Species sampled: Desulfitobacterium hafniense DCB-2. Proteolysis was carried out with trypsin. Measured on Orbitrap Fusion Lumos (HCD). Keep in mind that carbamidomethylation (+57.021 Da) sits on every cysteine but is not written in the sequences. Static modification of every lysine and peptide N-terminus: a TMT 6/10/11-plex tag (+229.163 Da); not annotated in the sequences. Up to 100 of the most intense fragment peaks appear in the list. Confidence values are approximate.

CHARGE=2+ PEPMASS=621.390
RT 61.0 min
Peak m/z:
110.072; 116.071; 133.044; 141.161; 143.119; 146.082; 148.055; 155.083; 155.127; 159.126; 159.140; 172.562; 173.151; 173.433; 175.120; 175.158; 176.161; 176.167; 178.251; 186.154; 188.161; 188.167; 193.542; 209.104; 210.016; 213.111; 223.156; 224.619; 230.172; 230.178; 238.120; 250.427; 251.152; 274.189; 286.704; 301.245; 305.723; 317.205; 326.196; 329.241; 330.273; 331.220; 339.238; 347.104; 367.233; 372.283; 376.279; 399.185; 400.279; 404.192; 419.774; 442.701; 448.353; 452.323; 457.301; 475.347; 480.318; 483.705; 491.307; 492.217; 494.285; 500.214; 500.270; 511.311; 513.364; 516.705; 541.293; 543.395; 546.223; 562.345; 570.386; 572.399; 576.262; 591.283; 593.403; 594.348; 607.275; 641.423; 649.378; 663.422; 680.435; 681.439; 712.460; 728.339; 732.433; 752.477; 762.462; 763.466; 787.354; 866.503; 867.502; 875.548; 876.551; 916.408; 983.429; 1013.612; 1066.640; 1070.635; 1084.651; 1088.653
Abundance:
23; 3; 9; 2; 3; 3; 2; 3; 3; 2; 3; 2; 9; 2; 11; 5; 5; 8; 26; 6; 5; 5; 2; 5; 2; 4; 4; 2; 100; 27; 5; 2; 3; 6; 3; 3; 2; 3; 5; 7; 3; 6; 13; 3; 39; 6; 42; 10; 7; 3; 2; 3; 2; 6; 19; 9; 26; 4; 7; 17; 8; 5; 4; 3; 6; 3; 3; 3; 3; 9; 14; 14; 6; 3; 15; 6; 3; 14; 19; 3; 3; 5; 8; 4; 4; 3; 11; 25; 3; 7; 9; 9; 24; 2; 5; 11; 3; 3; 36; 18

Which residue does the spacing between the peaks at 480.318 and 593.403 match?
Observed difference: 113.085. Matching residue: leucine or isoleucine (L/I). Residue mass: 113.084.

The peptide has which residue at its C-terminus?
Lysine, K.

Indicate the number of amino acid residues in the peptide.
7 residues in total.

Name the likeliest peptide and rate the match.
* HLISADK (very high)

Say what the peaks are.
{"376.279": "y1", "491.307": "y2", "562.345": "y3", "649.378": "y4", "762.462": "y5", "875.548": "y6", "367.233": "b1", "480.318": "b2", "593.403": "b3", "680.435": "b4", "866.503": "b6", "339.238": "a1", "452.323": "a2", "110.072": "immonium H", "230.172": "whole tag"}

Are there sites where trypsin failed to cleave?
No missed cleavages.

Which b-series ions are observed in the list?
b1, b2, b3, b4 and b6.